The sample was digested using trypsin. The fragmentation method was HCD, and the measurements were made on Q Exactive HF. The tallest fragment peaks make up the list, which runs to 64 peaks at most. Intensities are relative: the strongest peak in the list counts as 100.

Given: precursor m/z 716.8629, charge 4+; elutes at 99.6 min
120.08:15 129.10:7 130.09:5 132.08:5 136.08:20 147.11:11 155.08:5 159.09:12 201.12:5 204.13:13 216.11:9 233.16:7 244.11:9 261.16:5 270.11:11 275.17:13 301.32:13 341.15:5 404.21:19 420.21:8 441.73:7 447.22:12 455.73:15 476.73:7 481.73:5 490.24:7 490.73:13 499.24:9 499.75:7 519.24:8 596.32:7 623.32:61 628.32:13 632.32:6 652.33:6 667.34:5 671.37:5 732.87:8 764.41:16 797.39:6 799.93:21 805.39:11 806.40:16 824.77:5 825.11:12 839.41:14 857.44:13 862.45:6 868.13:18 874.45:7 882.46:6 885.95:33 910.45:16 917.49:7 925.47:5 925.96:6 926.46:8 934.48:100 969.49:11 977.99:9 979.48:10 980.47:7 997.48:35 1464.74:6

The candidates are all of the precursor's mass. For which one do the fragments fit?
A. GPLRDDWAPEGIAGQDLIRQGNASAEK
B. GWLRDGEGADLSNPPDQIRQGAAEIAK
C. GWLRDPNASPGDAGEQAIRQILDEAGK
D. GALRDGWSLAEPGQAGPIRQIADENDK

C. The b and y ions that match come to 2 for A, 4 for B, 23 for C and 2 for D.

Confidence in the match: 99%
Assignments:
mz,ion
147.11,y1
204.13,y2
275.17,y3
404.21,y4
519.24,y5
632.32,y6
671.37,y12^2
764.41,y14^2
799.93,y15^2
857.44,y16^2
885.95,y17^2
934.48,y18^2
623.32,y18^3
977.99,y19^2
652.33,y19^3
874.45,y25^3
244.11,b2
628.32,b5
839.41,b7
420.21,b7^2
910.45,b8
455.73,b8^2
997.48,b9
129.10,y1-18
130.09,y1-17
925.47,y18-18^2
925.96,y18-17^2
447.22,b8-17^2
979.48,b9-18
490.24,b9-18^2
490.73,b9-17^2
216.11,a2
882.46,a8
969.49,a9
155.08,int PG
270.11,int PGD
341.15,int PGDA
159.09,immonium W
926.46,y18-17^2 isotope